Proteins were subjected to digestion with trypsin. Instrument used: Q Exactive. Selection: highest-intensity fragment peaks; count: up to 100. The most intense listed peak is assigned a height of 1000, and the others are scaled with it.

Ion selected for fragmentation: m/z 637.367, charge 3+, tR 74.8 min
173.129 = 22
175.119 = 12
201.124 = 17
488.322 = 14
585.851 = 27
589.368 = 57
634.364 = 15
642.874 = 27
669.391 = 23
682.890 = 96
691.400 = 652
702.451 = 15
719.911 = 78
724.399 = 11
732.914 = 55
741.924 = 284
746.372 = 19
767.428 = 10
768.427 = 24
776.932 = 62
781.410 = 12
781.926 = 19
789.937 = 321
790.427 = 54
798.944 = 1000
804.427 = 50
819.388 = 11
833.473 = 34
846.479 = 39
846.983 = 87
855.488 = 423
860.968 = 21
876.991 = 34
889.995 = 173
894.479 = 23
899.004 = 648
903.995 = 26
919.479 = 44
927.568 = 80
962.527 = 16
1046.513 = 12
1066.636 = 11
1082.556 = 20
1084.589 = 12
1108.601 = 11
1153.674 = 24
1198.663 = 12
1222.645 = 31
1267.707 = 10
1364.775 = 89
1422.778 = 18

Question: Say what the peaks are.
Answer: 173.129 = a2 | 175.119 = y1 | 201.124 = b2 | 488.322 = y4 | 585.851 = y10^2 | 589.368 = y5 | 634.364 = y11-17^2 | 642.874 = y11^2 | 682.890 = y12-17^2 | 691.400 = y12^2 | 702.451 = y6 | 732.914 = y13-18^2 | 741.924 = y13^2 | 768.427 = b14^2 | 789.937 = y14-18^2 | 790.427 = y14-17^2 | 798.944 = y14^2 | 846.479 = y15-18^2 | 846.983 = y15-17^2 | 855.488 = y15^2 | 889.995 = y16-18^2 | 899.004 = y16^2 | 927.568 = y8 | 1066.636 = y9-17 | 1153.674 = y10-17 | 1267.707 = y11-17 | 1364.775 = y12-17 | 1422.778 = b13

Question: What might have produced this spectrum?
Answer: LSINTPNSRQPLTITVR
ID confidence: near certain